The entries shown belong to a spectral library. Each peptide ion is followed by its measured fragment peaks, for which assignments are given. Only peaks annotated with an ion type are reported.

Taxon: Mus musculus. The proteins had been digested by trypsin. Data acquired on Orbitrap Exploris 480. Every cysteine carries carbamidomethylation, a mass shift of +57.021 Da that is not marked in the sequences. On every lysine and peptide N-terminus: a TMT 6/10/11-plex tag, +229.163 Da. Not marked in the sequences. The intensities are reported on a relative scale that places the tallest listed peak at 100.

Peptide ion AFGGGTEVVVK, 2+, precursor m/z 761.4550
230.170	100	cleaved tag
273.214	22	a1
301.208	44	b1
376.276	64	y1
420.282	10	a2
448.275	8	b2
475.343	27	y2
574.415	20	y3
720.396	13	b6
821.443	16	a7
849.433	71	b7
948.502	62	b8
1047.570	45	b9
1146.640	22	b10
Certainty: high, 99%

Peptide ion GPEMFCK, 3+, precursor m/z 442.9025
120.081	100	Imm-F
230.171	41	cleaved tag
287.192	23	b1
376.276	30	y1
384.250	13	b2
485.293	25	a3
513.286	92	b3
536.305	47	y2
616.333	19	a4
644.330	36	b4
683.387	14	y3
Certainty: high, 99%